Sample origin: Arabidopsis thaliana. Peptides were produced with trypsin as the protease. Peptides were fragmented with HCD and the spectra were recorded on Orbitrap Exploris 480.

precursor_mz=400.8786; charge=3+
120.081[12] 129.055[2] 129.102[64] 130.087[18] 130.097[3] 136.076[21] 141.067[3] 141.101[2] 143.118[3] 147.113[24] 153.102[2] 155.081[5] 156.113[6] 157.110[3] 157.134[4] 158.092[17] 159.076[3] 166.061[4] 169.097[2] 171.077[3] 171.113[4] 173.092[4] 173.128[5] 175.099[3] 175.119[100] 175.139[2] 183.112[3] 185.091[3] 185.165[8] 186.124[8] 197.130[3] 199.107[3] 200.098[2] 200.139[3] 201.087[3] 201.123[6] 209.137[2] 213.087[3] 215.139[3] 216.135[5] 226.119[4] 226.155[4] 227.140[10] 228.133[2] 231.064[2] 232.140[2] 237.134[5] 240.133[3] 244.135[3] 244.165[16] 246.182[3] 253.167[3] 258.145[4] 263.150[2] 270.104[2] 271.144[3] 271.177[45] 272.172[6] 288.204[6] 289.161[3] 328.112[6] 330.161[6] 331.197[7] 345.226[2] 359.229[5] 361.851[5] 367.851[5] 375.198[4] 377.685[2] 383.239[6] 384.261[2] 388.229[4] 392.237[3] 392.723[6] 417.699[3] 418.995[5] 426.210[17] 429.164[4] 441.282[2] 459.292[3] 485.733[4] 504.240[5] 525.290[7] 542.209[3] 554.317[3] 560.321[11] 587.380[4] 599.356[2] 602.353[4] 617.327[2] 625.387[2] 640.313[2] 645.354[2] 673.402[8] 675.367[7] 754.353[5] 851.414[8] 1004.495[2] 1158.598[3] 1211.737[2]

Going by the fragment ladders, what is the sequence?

The precursor has m/z 400.8786 and charge 3+, which gives a neutral mass of 1199.614 Da.

Reading the y ions from the C-terminus, with water plus a proton (19.018) as the start:
y1 175.119: +156.101 = R
y2 289.161: +114.042 = N
y3 388.229: +99.068 = V
y4 525.290: +137.061 = H
y5 640.313: +115.023 = D
y6 754.353: +114.040 = N
y7 851.414: +97.061 = P
Last y ion to MH+: 349.21 = a stretch of undetermined residues

Partial sequence: (349.21 Da)PNDHVNR.

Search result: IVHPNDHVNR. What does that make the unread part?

The gap of 349.21 is IVH, calculated 349.211.
Calculated mass 1199.616 Da; observed 1199.614 Da.

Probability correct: 0.99
Annotated peaks:
175.119 y1
158.092 y1-NH3
426.210 y7²⁺
185.165 a2
851.414 y7
525.290 y4
330.161 b6-NH3²⁺
754.353 y6
388.229 y3
485.733 y8-H2O²⁺
157.110 y1-H2O
417.699 y7-NH3²⁺
289.161 y2
640.313 y5
377.685 y6²⁺
263.150 y4²⁺